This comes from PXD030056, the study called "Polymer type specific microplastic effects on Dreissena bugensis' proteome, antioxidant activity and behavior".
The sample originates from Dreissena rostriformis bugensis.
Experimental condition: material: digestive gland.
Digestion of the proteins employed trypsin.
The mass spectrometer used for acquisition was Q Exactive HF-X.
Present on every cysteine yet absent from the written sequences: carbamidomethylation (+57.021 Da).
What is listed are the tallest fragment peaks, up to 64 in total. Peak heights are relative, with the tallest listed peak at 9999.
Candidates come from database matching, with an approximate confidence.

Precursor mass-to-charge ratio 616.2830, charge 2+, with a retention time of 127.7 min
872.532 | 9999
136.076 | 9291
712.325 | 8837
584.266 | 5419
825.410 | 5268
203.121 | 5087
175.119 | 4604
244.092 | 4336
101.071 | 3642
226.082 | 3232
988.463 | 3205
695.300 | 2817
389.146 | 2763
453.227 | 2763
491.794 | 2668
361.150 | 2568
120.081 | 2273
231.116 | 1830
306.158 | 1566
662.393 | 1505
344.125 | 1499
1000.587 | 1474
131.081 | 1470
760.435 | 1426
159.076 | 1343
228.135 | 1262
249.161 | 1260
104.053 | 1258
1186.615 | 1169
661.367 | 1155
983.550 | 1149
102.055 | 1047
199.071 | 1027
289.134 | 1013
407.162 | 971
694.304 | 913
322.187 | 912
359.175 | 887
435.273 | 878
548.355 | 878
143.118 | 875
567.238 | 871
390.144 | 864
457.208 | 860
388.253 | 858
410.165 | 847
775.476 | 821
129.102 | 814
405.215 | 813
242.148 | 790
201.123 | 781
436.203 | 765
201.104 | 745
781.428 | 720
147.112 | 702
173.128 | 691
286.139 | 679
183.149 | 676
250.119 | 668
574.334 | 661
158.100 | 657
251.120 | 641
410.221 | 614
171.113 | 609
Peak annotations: y1 at 175.12, y2 at 306.16, y3 at 453.23, y4 at 584.27, y5 at 712.33, y6 at 825.41, y7 at 988.46, b2 at 244.09, y2-NH3 at 289.13, y3-NH3 at 436.20, y4-NH3 at 567.24, y5-NH3 at 695.30, b2-H2O at 226.08, b3-H2O at 389.15, a1 at 102.06, int(LQ) at 242.15, int(YLQ) at 405.22, imm(Q) at 101.07, imm(M) at 104.05, imm(F) at 120.08, imm(Y) at 136.08
Peptide call: ENYLQMFMR, high, 99%
Mods: none
Elemental formula: C54H82N14O15S2
Share of listed intensity explained: 53%
Measured neutral mass: 1230.551 Da
Termini: one end was not made by the enzyme
Order taken from the database: E1-N2